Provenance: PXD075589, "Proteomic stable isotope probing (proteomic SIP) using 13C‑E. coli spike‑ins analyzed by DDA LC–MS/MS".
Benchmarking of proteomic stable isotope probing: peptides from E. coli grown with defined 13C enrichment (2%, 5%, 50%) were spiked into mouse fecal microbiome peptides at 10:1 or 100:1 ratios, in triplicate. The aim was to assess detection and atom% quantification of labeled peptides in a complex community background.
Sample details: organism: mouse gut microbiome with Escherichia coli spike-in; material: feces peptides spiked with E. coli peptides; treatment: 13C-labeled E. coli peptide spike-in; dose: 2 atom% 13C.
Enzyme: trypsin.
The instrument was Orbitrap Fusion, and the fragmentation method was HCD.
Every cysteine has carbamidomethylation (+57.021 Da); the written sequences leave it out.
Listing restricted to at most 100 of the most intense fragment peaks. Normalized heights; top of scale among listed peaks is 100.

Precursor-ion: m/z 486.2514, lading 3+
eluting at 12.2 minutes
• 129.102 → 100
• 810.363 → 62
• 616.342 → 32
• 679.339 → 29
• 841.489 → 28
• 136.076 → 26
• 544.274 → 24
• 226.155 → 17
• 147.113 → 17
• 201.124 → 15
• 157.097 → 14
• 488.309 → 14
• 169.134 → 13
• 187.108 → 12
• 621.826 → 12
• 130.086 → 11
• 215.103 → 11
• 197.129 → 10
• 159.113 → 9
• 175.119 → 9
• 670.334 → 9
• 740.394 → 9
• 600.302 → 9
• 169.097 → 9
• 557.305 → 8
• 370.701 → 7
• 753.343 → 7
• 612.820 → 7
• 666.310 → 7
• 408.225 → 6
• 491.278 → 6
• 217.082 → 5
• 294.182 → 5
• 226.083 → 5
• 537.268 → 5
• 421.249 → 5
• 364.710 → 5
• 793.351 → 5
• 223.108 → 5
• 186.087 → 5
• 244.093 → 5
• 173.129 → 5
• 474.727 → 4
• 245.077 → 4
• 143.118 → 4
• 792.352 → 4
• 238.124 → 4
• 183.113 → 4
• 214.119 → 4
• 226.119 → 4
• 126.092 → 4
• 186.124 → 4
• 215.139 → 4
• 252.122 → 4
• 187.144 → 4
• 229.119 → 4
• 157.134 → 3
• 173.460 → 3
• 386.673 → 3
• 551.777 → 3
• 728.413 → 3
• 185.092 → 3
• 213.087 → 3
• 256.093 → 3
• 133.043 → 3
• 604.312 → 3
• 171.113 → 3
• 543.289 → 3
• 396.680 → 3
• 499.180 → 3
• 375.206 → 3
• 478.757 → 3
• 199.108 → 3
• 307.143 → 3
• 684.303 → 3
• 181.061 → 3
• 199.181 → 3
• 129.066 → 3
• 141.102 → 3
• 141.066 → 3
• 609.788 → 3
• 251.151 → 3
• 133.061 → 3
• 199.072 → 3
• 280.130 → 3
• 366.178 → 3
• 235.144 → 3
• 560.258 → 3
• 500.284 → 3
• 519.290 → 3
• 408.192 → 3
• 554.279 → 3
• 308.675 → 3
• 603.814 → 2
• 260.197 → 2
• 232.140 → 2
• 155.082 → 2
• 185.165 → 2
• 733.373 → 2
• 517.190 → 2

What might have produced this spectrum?
VDENGTPKPSSLGR
Assignment confidence: 99%

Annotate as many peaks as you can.
- y(1), 175.119
- a(2), 187.108
- b(2), 215.103
- y(2), 232.140
- y(6)²⁺, 308.675
- y(8)²⁺, 421.249
- y(10)-H2O²⁺, 491.278
- y(10)²⁺, 500.284
- y(5), 519.290
- y(11)²⁺, 557.305
- y(12)-H2O²⁺, 612.820
- y(6), 616.342
- y(12)²⁺, 621.826
- y(13)-H2O²⁺, 670.334
- y(13)²⁺, 679.339
- y(8), 841.489

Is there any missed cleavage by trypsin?
No.